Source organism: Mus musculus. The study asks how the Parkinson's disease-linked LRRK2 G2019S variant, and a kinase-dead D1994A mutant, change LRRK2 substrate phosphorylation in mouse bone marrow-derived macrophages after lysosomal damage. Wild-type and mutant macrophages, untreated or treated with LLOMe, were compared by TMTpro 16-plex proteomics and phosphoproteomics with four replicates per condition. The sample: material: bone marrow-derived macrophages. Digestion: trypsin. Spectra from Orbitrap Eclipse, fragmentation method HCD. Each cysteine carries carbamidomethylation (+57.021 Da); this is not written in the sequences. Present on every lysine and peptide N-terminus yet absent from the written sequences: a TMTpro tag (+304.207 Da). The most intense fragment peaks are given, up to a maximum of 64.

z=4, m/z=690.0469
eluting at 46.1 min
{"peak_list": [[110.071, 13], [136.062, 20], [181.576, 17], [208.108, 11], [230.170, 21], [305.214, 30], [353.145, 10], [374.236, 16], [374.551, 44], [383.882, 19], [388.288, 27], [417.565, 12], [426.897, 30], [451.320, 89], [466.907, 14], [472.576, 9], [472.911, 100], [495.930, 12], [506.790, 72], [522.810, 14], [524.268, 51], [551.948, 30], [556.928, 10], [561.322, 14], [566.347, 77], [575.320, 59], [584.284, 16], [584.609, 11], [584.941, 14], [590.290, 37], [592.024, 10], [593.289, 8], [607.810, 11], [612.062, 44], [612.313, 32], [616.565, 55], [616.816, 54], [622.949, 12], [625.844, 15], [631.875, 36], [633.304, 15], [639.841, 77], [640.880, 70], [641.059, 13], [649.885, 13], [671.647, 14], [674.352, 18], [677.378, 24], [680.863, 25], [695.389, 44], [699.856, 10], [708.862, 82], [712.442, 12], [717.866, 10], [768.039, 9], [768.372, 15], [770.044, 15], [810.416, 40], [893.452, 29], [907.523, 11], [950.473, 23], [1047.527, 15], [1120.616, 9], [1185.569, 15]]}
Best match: KCDHES[Phospho]S[Phospho]PGT[Phospho]DEDK
Estimated probability: 0.99
Modifications: phosphorylation on S6, phosphorylation on S7 and phosphorylation on T10 | Formula: C86[13C]21H175N22[15N]6O47P3S | Theoretical neutral mass: 2756.1625 Da | Precursor error: -1.4 ppm | Explained intensity: 40% | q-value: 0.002 | Species: Mus musculus | Neutral mass: 2756.158 Da | Residues the ladder does not order: K1-D3, S6-T10
Fragment ions:
110.07 → Imm-H
305.21 → intact tag
383.88 → b4³⁺
426.90 → b5³⁺
451.32 → y1
506.79 → b3²⁺
524.27 → y7-H3PO4²⁺
566.35 → y2
575.32 → b4²⁺
639.84 → b5²⁺
674.35 → b6-H3PO4²⁺
677.38 → y3-H2O
695.39 → y3
810.42 → y4
893.45 → y5-H3PO4
950.47 → y6-H3PO4
1047.53 → y7-H3PO4